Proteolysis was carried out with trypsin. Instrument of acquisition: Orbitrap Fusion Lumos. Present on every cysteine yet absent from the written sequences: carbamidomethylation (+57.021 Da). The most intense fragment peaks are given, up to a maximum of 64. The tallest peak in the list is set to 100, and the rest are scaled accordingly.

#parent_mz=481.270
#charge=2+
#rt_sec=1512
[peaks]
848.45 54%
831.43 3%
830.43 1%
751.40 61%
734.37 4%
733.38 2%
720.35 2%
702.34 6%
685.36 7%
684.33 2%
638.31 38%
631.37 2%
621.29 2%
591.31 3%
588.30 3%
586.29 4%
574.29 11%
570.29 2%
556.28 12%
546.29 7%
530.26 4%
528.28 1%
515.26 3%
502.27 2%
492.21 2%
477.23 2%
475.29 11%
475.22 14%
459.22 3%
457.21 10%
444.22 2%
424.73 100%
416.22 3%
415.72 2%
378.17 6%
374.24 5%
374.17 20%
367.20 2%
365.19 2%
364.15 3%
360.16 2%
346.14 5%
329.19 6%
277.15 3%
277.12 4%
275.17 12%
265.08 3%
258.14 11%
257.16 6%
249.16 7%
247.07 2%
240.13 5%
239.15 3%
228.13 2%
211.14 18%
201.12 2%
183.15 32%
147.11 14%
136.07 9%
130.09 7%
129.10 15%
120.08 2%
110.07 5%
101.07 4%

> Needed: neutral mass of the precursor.
Neutral mass: 960.525 Da; formula: (m/z − 1.00728) × 2.

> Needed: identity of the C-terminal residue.
The residue is lysine (K).

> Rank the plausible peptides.
1) IPLM(diox)TVQK [strong]

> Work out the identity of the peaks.
101.07 imm. Q; 129.10 y1-H2O+; 130.09 y1-NH3+; 147.11 y1+; 183.15 a2+; 201.12 int. TV; 211.14 b2+; 228.13 int. VQ; 247.07 int. M(diox)T-H2O; 257.16 y2-H2O+; 258.14 y2-NH3+; 265.08 int. M(diox)T; 275.17 y2+; 277.12 int. LM(diox); 346.14 int. M(diox)TV-H2O; 360.16 int. LM(diox)T-H2O; 364.15 int. M(diox)TV; 367.20 y6-H2O++; 374.17 int. PLM(diox); 374.24 y3+; 378.17 int. LM(diox)T; 415.72 y7-H2O++; 416.22 y7-NH3++; 424.73 y7++; 475.22 int. PLM(diox)T; 475.29 y4+; 477.23 int. LM(diox)TV; 492.21 int. M(diox)TVQ; 570.29 b5-H2O+; 574.29 int. PLM(diox)TV; 588.30 b5+; 621.29 y5-NH3+; 638.31 y5+; 702.34 int. PLM(diox)TVQ; 734.37 y6-NH3+; 751.40 y6+; 830.43 y7-H2O+; 831.43 y7-NH3+; 848.45 y7+

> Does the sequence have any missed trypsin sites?
Missed cleavages: none.

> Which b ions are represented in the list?
b2 and b5.